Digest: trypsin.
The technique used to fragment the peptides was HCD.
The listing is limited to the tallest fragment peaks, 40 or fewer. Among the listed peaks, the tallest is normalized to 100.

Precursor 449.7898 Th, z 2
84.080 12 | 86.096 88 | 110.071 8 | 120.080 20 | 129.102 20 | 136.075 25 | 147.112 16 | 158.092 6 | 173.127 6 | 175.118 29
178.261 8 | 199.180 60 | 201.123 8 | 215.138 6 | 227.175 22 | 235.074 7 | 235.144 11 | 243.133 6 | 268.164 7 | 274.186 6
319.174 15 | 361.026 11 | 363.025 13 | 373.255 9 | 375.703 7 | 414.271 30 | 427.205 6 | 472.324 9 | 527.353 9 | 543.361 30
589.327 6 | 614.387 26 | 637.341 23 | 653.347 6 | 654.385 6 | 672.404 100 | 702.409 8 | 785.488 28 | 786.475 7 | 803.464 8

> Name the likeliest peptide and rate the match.
ILEAVVVR, probability 0.99

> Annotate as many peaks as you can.
86.096: imm(L/I); 158.092: y1-NH3+; 175.118: y1+; 199.180: a2+; 215.138: int LE-CO; 227.175: b2+; 243.133: int LE; 274.186: y2+; 373.255: y3+; 472.324: y4+; 543.361: y5+; 672.404: y6+; 785.488: y7+

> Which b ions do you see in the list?
b2.

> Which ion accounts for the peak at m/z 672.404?
The peak at m/z 672.404 comes from y6+, that is, the last 6 residues (EAVVVR), charge 1+.

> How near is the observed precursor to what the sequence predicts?
The expected m/z is 449.7897, making the error +0.3 ppm.